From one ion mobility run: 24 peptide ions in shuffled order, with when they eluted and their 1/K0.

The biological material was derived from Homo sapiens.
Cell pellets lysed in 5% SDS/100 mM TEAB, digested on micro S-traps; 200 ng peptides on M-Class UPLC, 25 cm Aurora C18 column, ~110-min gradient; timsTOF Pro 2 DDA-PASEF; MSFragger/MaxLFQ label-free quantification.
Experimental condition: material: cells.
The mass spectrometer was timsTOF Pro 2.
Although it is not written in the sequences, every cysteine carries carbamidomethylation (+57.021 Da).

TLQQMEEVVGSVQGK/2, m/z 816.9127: 83.0 min, 1/K0 1.017
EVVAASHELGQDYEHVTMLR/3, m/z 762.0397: 74.2 min, 1/K0 0.971
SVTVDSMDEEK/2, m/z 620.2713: 43.6 min, 1/K0 0.886
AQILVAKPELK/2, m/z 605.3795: 52.8 min, 1/K0 0.948
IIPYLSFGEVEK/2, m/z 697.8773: 94.2 min, 1/K0 0.956
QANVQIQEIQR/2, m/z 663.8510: 49.0 min, 1/K0 0.903
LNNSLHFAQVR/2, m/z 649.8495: 50.7 min, 1/K0 0.949
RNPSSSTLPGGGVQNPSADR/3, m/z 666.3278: 43.0 min, 1/K0 0.823
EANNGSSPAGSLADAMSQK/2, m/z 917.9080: 63.2 min, 1/K0 1.082
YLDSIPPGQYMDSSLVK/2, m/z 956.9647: 90.2 min, 1/K0 1.166
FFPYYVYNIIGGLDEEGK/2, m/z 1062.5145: 112.4 min, 1/K0 1.152
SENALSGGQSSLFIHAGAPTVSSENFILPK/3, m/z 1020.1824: 96.9 min, 1/K0 1.043
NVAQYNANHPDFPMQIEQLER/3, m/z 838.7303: 87.2 min, 1/K0 0.875
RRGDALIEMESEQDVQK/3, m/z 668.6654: 52.8 min, 1/K0 0.812
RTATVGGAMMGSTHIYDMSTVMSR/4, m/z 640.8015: 81.1 min, 1/K0 0.896
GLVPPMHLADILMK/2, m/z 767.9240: 99.7 min, 1/K0 1.087
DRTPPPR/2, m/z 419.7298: 11.0 min, 1/K0 0.715
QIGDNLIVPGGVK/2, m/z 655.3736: 74.6 min, 1/K0 0.916
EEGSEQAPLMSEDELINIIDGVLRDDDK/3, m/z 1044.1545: 117.0 min, 1/K0 1.012
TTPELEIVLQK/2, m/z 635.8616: 79.3 min, 1/K0 0.924
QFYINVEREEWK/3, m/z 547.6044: 75.5 min, 1/K0 0.823
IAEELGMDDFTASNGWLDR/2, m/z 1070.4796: 100.2 min, 1/K0 1.156
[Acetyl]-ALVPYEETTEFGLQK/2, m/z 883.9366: 102.3 min, 1/K0 1.106
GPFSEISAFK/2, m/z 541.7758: 80.6 min, 1/K0 0.840